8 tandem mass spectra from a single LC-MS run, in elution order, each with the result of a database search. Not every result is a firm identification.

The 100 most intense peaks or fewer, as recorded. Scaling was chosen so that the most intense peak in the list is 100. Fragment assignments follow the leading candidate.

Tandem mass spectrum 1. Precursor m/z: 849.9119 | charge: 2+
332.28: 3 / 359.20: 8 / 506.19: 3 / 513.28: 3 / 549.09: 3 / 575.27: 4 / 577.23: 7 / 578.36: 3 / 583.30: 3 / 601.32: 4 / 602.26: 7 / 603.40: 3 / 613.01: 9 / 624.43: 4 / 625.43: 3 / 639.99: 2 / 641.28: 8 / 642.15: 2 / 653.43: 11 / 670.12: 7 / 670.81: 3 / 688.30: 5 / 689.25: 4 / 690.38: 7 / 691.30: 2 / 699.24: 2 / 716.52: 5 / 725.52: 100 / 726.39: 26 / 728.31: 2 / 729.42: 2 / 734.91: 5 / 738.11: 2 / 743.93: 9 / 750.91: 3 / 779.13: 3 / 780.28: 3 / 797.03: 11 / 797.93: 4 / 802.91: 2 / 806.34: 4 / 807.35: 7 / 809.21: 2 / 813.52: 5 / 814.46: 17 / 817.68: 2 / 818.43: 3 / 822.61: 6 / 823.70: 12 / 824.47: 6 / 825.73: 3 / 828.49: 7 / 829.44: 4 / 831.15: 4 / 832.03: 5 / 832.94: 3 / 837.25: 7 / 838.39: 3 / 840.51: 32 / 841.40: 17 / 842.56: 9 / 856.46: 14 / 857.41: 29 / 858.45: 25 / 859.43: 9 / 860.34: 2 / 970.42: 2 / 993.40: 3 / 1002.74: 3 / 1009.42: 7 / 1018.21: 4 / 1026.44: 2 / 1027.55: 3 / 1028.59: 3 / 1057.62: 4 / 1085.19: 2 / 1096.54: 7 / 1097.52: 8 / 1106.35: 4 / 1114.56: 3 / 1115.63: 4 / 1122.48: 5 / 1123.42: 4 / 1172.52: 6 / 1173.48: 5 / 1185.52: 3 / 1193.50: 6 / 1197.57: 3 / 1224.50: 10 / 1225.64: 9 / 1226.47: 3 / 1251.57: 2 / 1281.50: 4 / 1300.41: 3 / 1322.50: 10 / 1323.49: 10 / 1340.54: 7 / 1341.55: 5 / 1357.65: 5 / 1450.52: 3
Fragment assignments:
359.20: y3 +PSR
506.19: y4 +M(+15.99)
577.23: y5 +A
690.38: y6 +I
1057.62: y9 +GYF
1172.52: y10 +N(+0.98)
1357.65: y12 +GQ
743.93: y13++ +E
699.24: b7
1009.42: b9 +YF
1122.48: b10 +I
1193.50: b11 +A
624.43: b6-H2O
1322.50: b12-H2O
1323.49: b12-NH3
840.51: precursor-H2O++
578.36: y5 isotope
691.30: y6 isotope
1123.42: b10 isotope
1173.48: y10 isotope
ID: VIEGQN(+0.98)GYFIAM(+15.99)PSR - high
Modified residues: deamidation on N6 and oxidation on M12; Chemical formula: C75H115N19O24S; Monoisotopic mass: 1697.8083 Da; Precursor mass error: +0.6 ppm; Bond coverage: 9 of 14

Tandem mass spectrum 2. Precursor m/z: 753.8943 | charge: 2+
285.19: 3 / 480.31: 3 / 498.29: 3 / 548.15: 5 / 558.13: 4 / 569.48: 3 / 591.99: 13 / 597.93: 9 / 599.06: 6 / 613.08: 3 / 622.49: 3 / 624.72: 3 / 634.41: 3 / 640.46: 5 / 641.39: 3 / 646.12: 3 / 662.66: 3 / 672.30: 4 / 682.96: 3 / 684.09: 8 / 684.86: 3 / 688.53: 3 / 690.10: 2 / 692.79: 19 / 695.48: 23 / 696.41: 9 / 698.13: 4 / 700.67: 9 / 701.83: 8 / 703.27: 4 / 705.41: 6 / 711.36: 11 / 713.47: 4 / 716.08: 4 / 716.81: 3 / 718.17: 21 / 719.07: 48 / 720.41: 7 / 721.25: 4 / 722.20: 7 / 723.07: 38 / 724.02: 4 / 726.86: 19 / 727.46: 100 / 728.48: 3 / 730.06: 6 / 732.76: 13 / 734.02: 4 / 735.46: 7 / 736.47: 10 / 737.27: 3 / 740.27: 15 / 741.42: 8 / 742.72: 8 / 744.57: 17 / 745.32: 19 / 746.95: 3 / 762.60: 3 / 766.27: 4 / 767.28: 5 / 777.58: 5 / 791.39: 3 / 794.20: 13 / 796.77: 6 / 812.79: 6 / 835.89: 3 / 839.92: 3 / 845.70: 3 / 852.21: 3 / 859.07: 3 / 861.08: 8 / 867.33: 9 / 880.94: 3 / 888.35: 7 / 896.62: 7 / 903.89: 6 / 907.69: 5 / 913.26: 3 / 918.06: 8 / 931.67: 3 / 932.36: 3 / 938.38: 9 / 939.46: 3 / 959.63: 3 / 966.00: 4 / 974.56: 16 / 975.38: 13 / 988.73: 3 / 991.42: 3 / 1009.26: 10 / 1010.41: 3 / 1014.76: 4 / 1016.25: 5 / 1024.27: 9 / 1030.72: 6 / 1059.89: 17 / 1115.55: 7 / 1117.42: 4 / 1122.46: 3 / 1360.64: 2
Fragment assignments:
548.15: y5
695.48: y6 +F
766.27: y7 +A
867.33: y8 +T
938.38: y9 +A
1009.26: y10 +A
1122.46: y11 +I
498.29: b5
991.42: y10-H2O
480.31: b5-H2O
696.41: y6 isotope
939.46: y9 isotope
1010.41: y10 isotope
ID: EAALIAATAFNTN(+0.98)AK - low; or EAALIAATAFN(+0.98)TNAK - low

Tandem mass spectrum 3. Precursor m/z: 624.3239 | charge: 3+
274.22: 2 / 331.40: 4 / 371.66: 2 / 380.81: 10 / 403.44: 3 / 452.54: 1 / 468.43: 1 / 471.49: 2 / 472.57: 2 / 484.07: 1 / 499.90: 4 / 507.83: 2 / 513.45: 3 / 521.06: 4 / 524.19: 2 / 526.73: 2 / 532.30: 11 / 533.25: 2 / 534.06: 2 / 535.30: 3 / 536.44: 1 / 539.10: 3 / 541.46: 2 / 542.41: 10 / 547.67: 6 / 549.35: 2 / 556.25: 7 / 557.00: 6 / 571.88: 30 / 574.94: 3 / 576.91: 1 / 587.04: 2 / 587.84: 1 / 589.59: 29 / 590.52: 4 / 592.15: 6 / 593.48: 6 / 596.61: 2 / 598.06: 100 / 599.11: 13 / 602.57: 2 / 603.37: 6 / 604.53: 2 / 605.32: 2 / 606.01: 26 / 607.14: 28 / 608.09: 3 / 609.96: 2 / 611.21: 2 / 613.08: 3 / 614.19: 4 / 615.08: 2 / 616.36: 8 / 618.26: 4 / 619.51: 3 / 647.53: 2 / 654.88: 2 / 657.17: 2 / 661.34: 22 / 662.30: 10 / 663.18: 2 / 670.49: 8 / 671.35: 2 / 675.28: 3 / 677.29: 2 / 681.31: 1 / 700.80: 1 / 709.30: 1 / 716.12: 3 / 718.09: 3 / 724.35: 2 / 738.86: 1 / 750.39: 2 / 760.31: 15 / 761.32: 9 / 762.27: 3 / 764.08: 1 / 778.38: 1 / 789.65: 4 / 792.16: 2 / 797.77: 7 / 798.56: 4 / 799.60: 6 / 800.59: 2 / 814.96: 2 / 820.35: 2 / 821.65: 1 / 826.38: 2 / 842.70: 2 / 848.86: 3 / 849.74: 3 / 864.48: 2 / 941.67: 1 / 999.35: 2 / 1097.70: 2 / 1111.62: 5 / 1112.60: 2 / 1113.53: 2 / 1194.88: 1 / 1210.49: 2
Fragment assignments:
403.44: y3 +EVR
532.30: y4 +E
661.34: y5 +E
760.31: y6 +V
380.81: y6++
826.38: b7
471.49: b8++ +N(+0.98)
499.90: b9++ +G
1111.62: b10 +I
606.01: b11++ +V
670.49: b12++ +E
799.60: b14++ +EE
533.25: y4 isotope
662.30: y5 isotope
761.32: y6 isotope
1112.60: b10 isotope
ID: YLIEHAVN(+0.98)GIVEEEVR - fairly high
Modified residues: deamidation on N8; Chemical formula: C83H131N21O28; Monoisotopic mass: 1869.9472 Da; Precursor mass error: +1.4 ppm; Bond coverage: 8 of 15

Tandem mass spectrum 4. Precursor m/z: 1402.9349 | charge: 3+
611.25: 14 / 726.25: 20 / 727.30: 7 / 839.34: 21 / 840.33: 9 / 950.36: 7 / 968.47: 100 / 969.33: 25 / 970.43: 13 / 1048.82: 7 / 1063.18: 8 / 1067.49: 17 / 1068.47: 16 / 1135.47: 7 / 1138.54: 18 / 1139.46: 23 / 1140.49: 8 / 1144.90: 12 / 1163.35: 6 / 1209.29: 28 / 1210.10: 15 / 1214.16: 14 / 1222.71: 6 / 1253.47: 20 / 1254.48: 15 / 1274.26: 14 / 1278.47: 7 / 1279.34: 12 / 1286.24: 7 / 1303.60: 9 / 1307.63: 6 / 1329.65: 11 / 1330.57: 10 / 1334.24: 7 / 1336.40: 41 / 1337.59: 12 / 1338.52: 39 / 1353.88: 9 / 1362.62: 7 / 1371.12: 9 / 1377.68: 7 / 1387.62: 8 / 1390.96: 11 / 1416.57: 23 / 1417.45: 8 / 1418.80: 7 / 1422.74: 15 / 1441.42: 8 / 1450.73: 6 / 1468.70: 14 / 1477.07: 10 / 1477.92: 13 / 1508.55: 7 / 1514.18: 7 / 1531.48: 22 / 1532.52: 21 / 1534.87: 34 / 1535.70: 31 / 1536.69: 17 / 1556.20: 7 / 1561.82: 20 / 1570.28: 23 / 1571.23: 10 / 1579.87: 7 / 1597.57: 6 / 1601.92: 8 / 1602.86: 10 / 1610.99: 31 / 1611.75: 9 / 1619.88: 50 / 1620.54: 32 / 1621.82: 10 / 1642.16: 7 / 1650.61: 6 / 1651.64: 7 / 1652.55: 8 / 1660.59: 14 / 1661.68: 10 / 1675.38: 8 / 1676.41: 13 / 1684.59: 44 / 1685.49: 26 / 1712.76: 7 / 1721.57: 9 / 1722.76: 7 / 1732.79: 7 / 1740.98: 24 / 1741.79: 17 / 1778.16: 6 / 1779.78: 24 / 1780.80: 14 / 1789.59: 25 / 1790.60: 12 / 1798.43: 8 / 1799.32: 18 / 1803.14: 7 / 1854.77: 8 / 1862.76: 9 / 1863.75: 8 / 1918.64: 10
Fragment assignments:
611.25: y5
726.25: y6 +D
839.34: y7 +L
968.47: y8 +E
1067.49: y9 +V
1138.54: y10 +A
1253.47: y11 +D
1416.57: y12 +Y
1531.48: y13 +D
1660.59: y14 +E
1789.59: y15 +E
1918.64: y16 +E
1163.35: y19++ +EDY
1214.16: y20++ +T
1278.47: y21++ +E
1336.40: y22++ +D
1652.55: y28++
1303.60: y33+++
1307.63: b12
1422.74: b13 +D
1650.61: b15 +LD
1779.78: b16 +E
1063.18: b19++ +TED
1209.29: b21++ +YE
1338.52: b23++ +EE
1477.07: b25++ +DY
1534.87: b26++ +D
1570.28: b27++ +A
1619.88: b28++ +V
1684.59: b29++ +E
1740.98: b30++ +L
1798.43: b31++ +D
950.36: y8-H2O
1135.47: b20-H2O++
1675.38: b29-H2O++
1862.76: b32++ or b17-H2O
727.30: y6 isotope
840.33: y7 isotope
969.33: y8 isotope
1254.48: y11 isotope
1417.45: y12 isotope
1532.52: y13 isotope
1661.68: y14 isotope
1780.80: b16 isotope
1790.60: y15 isotope
ID: AEPIEIIHSTTDDLDETEDYEEEDYDAVELDESGYR at M+1 - high
Modified residues: none; Chemical formula: C178H261N41O77; Monoisotopic mass: 4204.7768 Da; Bond coverage: 21 of 35

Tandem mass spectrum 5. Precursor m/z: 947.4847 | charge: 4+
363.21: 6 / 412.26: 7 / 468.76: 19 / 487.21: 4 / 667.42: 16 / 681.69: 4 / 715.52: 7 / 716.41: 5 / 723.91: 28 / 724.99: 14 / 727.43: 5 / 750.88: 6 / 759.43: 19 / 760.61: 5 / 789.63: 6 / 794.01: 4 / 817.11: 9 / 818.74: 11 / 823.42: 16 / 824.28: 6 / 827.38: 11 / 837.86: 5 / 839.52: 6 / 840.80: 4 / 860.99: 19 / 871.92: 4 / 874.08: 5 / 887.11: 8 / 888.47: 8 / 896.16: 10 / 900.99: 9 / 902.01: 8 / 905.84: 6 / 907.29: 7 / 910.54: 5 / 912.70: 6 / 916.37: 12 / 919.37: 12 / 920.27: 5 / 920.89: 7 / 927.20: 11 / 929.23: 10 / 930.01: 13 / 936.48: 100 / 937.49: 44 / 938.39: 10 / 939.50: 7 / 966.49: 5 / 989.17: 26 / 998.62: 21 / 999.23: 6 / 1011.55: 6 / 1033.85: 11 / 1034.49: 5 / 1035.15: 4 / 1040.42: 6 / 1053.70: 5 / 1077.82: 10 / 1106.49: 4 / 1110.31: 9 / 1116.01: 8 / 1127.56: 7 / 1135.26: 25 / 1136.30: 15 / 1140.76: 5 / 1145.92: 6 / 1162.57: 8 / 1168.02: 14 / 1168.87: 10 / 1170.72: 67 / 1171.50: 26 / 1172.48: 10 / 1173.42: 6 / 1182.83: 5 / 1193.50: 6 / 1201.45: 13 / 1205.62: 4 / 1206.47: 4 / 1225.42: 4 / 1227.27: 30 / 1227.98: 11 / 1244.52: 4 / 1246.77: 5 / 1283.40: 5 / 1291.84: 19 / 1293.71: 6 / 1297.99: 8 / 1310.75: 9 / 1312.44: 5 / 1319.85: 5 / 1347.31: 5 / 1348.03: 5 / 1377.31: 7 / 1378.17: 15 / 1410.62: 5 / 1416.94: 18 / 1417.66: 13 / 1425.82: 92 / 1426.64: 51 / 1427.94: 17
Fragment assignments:
363.21: y3 +SEK
1011.55: y8
1310.75: y11 +EAV
827.38: y14++ +ETL
998.62: y18++
1033.85: y19++ +A
1135.26: y21++ +DS
1170.72: y22++ +A
1227.27: y23++ +I
1319.85: y25++ +GQ
1377.31: y26++ +N(+0.98)
1425.82: y27++ +P
1168.02: y33+++
823.42: b8
936.48: b9 +L
468.76: b9++
1205.62: b12 +PN(+0.98)G
667.42: b13++ +Q
723.91: b14++ +I
759.43: b15++ +A
817.11: b16++ +D
896.16: b18++ +SA
919.37: b9-NH3 or y16++
1077.82: y20++ or y31-H2O+++
824.28: b8 isotope
937.49: b9 isotope
ID: NAVRPGEVLPN(+0.98)GQIADSATGIAETLEAVKEIYDSEK at M+1 - fairly high
Modified residues: deamidation on N11; Chemical formula: C163H265N43O60; Monoisotopic mass: 3784.9007 Da; Bond coverage: 16 of 35

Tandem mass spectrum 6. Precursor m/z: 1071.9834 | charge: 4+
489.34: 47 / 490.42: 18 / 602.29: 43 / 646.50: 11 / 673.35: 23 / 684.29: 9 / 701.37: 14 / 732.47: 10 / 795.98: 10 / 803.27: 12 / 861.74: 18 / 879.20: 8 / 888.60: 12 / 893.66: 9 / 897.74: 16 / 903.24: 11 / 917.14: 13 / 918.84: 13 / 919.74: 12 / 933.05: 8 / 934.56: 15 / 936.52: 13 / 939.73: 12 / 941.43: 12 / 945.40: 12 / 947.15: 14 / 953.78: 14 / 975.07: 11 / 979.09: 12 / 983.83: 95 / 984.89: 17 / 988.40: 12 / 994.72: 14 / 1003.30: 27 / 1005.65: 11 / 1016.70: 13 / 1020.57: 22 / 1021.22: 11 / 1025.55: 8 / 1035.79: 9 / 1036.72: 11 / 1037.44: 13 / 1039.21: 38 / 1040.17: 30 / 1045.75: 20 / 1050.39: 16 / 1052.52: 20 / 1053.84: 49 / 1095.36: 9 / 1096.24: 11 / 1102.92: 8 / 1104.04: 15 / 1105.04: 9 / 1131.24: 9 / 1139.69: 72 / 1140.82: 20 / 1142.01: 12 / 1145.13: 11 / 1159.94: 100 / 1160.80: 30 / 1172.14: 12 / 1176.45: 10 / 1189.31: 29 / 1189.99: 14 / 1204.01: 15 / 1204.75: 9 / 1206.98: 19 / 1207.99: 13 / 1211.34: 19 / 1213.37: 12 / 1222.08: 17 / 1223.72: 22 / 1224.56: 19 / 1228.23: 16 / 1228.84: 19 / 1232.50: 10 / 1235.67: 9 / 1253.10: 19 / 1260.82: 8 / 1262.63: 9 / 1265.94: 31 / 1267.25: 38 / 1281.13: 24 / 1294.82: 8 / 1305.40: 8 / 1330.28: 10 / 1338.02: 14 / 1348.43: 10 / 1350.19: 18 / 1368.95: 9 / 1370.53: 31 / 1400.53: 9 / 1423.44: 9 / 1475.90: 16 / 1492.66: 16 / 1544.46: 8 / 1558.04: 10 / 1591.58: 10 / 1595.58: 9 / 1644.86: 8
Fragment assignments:
489.34: y4
602.29: y5 +I
673.35: y6 +A
934.56: y8 +NF
983.83: y17++
1104.04: y19++ +QL
1139.69: y20++ +A
1189.31: y21++ +V
701.37: b7
1003.30: b19++
1039.21: b20++ +A
1102.92: b21++ +Q
1159.94: b22++ +L
1281.13: b24++ +EN
1492.66: y13-H2O or b28-H2O++
490.42: y4 isotope
ID: NALSEDASSDAC(+57.02)DEAQELVAQLENPDTQTDMNFAISQVR at M+2 - fairly high
Modified residues: carbamidomethylation on C12; Chemical formula: C174H276N50O72S2; Monoisotopic mass: 4281.8914 Da; Bond coverage: 11 of 38

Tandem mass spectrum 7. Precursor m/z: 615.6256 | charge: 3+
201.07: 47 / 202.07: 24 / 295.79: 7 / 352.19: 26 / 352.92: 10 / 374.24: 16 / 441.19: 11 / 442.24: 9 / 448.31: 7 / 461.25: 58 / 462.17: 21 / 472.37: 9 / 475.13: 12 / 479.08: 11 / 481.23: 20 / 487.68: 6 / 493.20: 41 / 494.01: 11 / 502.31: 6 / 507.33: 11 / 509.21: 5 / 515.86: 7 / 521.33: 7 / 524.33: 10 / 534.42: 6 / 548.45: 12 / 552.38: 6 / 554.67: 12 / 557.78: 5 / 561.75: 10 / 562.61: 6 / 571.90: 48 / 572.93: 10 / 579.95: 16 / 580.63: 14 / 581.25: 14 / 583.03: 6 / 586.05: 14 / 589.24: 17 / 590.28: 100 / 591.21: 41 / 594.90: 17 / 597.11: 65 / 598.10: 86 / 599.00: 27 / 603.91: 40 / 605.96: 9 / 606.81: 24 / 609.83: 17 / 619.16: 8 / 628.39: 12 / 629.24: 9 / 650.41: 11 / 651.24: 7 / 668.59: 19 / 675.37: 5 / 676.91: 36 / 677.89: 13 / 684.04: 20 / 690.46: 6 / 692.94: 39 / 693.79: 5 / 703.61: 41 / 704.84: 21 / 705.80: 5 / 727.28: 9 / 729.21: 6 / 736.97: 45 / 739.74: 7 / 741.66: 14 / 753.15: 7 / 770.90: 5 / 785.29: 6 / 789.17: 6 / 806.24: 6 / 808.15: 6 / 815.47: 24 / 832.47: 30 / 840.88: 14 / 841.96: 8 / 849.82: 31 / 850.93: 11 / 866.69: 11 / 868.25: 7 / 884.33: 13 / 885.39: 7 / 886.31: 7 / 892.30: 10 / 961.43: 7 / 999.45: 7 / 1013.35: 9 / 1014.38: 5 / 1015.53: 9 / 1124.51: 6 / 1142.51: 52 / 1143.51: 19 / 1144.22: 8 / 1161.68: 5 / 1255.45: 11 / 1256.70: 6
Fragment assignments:
374.24: y3 +NLK
461.25: y4 +S
703.61: y6 +IE
352.19: y6++
832.47: y7 +E
961.43: y8 +E
481.23: y8++
554.67: y9++ +F
676.91: y11++ +PF
741.66: y12++ +E
493.20: b4
884.33: b7 +PFF
1013.35: b8 +E
507.33: b8++
1142.51: b9 +E
571.90: b9++
692.94: b11++ +IE
849.82: b14++ +SNL
472.37: y8-H2O++
475.13: b4-H2O
1124.51: b9-H2O
684.04: b11-H2O++
727.28: b12-H2O++
840.88: b14-H2O++
590.28: b5 or y5
628.39: y10++ or b10++
609.83: precursor-H2O+++
462.17: y4 isotope
494.01: b4 isotope
885.39: b7 isotope
1014.38: b8 isotope
1143.51: b9 isotope
ID: N(+0.98)TFEPFFEEIESNLK - fairly high
Modified residues: deamidation on N1; Chemical formula: C85H121N17O29; Monoisotopic mass: 1843.8516 Da; Precursor mass error: +1.8 ppm; Bond coverage: 9 of 14

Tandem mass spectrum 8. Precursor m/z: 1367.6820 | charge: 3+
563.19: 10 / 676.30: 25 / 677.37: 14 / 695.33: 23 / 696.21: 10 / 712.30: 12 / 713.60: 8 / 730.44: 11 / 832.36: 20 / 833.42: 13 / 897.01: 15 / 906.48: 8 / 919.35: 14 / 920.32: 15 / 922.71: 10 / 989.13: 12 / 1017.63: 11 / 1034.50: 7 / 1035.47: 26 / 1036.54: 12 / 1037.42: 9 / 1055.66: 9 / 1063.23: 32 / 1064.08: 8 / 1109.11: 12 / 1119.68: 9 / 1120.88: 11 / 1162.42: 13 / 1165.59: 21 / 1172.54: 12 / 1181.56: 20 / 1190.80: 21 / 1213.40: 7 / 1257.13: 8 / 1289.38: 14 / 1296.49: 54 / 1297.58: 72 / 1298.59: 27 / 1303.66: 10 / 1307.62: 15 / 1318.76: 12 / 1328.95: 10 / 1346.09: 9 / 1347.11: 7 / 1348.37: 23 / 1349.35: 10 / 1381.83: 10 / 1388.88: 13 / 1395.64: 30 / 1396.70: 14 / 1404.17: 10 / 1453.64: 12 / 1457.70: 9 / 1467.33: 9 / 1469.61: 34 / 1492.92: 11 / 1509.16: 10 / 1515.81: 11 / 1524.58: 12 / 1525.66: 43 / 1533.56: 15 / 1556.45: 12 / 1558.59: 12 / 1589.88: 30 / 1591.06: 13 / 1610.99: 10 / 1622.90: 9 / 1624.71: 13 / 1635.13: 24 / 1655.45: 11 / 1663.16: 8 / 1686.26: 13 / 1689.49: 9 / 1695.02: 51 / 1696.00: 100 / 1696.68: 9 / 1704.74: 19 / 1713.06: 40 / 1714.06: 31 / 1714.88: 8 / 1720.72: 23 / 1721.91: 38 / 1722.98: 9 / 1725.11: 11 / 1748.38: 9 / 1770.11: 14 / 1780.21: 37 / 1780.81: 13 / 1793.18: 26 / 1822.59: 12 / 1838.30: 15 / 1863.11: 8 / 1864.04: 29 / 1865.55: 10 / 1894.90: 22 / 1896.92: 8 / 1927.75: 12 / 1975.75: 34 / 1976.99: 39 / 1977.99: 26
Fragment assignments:
563.19: y5
676.30: y6 +I
832.36: y8 +GV
919.35: y9 +S
1034.50: y10 +D
1181.56: y11 +F
1296.49: y12 +D
1395.64: y13 +V
1524.58: y14 +E
1063.23: y20++
1119.68: y21++ +I
1190.80: y23++ +AA
1388.88: y27++
1589.88: y30++ +LEC(+57.02)
1695.02: y32++ +PI
1780.21: y34++ +GL
713.60: b7
1165.59: b11
1622.90: b15
1721.91: b16 +V
1864.04: b18 +AA
989.13: b19++ +I
1289.38: b25++
1635.13: b31++
1713.06: b33++ +GV
1770.11: b34++ +I
1927.75: b37++ +TDV
695.33: b7-H2O
906.48: b9-NH3
1307.62: b12-H2O
677.37: y6 isotope
696.21: b7-H2O isotope
833.42: y8 isotope
1396.70: y13 isotope
1722.98: b16 isotope
ID: N(+0.98)SINIGLPILEC(+57.02)PEAVAAIEAGDEVEVDFDSGVITDVTK - medium; or NSIN(+0.98)IGLPILEC(+57.02)PEAVAAIEAGDEVEVDFDSGVITDVTK - very low

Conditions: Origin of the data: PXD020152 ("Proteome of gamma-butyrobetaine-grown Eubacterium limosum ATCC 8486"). In terms of species, the sample is from Eubacterium limosum. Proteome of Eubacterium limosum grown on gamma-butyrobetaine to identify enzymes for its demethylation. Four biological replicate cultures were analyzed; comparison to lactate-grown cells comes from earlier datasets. Sample conditions: strain: ATCC 8486; genome: CP019962.1; material: cells; treatment: gamma-butyrobetaine as growth substrate; dose: 50 mM; medium: defined anaerobic low salt medium. Protease for the digest: trypsin. The instrument was Orbitrap Fusion. Expect fragment mass errors of up to 0.5 m/z.